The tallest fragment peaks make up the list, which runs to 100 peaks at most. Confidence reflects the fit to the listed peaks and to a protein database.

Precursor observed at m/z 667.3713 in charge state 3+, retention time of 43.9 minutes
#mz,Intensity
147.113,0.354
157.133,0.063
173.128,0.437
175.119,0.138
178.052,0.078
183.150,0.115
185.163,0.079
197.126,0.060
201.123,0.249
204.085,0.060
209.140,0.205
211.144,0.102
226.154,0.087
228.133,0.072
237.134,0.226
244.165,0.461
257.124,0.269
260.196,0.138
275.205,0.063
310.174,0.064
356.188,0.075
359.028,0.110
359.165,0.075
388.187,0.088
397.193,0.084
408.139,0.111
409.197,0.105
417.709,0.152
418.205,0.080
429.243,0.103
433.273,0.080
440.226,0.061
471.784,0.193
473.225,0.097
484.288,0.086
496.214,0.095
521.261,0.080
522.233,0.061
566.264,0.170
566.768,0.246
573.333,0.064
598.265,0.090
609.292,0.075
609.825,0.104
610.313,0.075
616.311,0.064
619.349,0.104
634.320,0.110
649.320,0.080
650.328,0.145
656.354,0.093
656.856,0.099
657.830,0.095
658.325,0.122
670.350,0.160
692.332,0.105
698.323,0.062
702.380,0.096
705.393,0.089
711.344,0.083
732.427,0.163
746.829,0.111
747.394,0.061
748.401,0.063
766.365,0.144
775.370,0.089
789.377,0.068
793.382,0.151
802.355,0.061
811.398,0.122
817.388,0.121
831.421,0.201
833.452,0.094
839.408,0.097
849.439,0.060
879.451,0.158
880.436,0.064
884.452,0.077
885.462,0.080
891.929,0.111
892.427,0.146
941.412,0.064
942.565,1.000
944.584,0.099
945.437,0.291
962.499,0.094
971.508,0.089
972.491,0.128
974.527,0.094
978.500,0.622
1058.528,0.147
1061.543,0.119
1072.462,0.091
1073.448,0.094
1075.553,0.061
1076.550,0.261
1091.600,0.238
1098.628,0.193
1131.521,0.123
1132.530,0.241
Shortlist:
#1 KQGGLGEM(ox)QIPLLADKSAK [high]
PTMs: oxidation on M8 | Chemical formula: C86H150N24O28S | Precursor mass error: +7.4 ppm | Intensity explained: 24% | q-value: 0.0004 | Organism: Nasonia vitripennis | Observed mass: 1999.092 Da
Peak assignments:
m/z 147.113: y1
m/z 201.123: y2-NH3
m/z 228.133: internal-GGL
m/z 310.174: y6++
m/z 409.197: b8++
m/z 433.273: y4
m/z 471.784: y9++
m/z 473.225: b9++
m/z 484.288: b5
m/z 521.261: b10-NH3++
m/z 670.350: b7
m/z 732.427: y7
m/z 817.388: b8
m/z 942.565: y9
m/z 945.437: b9
m/z 1058.528: b10
Probable co-eluting peptide: HTQELTTINEQMDALKK [z=3] - y2 275.205, b4 496.214, y6 705.393, b7 811.398, y7 833.452, y8 962.499

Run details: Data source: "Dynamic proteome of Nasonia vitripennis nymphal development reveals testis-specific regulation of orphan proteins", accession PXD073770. The sample is from Nasonia vitripennis. Peptides were generated by digestion with trypsin. The instrument was Q Exactive HF.